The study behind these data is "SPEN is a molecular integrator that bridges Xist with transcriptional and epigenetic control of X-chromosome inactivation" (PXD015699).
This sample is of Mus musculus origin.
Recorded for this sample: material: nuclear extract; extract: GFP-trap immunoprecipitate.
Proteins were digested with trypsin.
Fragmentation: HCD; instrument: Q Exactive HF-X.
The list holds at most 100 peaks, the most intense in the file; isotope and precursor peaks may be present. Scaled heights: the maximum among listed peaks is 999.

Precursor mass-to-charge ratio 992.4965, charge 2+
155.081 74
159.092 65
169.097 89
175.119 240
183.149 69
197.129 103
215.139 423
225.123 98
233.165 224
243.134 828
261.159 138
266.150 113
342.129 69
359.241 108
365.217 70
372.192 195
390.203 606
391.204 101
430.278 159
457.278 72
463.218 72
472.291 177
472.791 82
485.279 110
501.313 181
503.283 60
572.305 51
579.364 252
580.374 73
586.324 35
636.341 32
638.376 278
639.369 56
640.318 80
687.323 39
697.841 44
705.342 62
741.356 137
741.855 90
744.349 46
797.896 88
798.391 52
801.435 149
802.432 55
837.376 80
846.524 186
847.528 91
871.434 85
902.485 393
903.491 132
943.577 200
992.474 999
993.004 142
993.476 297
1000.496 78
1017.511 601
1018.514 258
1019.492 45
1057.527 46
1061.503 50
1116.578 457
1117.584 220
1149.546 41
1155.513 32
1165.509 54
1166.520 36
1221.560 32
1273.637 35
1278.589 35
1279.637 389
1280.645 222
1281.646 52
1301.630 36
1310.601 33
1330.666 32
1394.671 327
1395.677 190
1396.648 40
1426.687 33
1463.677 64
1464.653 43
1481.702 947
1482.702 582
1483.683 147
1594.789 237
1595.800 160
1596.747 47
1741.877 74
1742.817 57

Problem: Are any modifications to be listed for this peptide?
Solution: The answer is no.

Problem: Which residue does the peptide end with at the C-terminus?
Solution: That is arginine (R).

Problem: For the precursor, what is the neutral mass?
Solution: Evaluating 2 × (m/z − 1.00728) gives 1982.978 Da.

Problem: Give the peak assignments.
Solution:
175.119	y1 +R
359.241	y3 +AL
430.278	y4 +A
501.313	y5 +A
638.376	y6 +H
801.435	y7 +Y
902.485	y8 +T
1017.511	y9 +D
1116.578	y10 +V
1279.637	y11 +Y
640.318	y11^2
1394.671	y12 +D
697.841	y12^2
1481.702	y13 +S
741.356	y13^2
1594.789	y14 +I
797.896	y14^2
871.434	y15^2 +F
243.134	b2 +EL
390.203	b3 +F
503.283	b4 +I
705.342	b6 +SD
1483.683	b12
1000.496	y9-17
1463.677	y13-18
225.123	b2-18
372.192	b3-18
485.279	b4-18
572.305	b5-18
215.139	a2
233.165	int. LF-28
261.159	int. LF
463.218	int. FISD
391.204	b3 13C
741.855	y13^2 13C
798.391	y14^2 13C
802.432	y7 13C
903.491	y8 13C
1018.514	y9 13C
1117.584	y10 13C
1280.645	y11 13C
1281.646	y11 13C2
1395.677	y12 13C
1482.702	y13 13C
1595.800	y14 13C

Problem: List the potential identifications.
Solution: ELFISDYVDTYHAAALR
ID confidence: high, 99%
Could also be: -

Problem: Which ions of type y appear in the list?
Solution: y1, y3, y4, y5, y6, y7, y8, y9, y10, y11, y12, y13, y14 and y15.

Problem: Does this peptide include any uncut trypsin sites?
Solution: No missed cleavages.